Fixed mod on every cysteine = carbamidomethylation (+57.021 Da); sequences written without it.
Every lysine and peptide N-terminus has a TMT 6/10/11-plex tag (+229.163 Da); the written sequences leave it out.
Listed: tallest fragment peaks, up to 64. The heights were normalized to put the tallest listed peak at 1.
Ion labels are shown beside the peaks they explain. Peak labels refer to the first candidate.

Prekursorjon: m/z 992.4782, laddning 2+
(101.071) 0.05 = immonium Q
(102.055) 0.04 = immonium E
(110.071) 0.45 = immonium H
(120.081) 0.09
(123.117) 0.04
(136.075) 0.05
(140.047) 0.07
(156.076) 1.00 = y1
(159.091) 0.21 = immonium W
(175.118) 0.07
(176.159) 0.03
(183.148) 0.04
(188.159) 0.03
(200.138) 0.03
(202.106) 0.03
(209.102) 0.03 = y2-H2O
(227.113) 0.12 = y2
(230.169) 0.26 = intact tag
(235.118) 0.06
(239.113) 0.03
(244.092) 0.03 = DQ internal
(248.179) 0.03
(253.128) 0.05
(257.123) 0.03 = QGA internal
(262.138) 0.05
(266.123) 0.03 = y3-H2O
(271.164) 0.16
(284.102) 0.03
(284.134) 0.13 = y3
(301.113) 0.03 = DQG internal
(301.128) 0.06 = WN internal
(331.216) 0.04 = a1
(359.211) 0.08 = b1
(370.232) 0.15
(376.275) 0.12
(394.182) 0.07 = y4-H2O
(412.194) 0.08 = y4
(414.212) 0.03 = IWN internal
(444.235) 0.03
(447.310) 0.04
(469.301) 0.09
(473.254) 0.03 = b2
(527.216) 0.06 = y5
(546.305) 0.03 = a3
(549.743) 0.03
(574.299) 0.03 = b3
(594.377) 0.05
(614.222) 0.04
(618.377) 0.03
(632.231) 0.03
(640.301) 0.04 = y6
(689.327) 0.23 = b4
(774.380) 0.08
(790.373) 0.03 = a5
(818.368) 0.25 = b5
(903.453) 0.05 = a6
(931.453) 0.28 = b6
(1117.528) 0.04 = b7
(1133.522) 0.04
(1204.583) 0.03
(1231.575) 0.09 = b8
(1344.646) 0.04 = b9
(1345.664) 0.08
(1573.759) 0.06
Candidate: ENTDEIWNLLDQGAH (highly likely, 90%)
Monoisotopic mass: 1982.9537 Da | Precursor error: -6.0 ppm | Explained intensity: 69% | Bonds covered: 14 of 14 | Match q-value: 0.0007 | Organism: Nematostella vectensis | Neutral mass: 1982.942 Da | Cleavage: one end was not made by the enzyme | Stretches of unproven order: none

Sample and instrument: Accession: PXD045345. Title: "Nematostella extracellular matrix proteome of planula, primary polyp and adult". Sample organism: Nematostella vectensis. Experimental condition: material: decellularized mesoglea (extracellular matrix). Proteins were subjected to digestion with trypsin. Spectra from Q Exactive.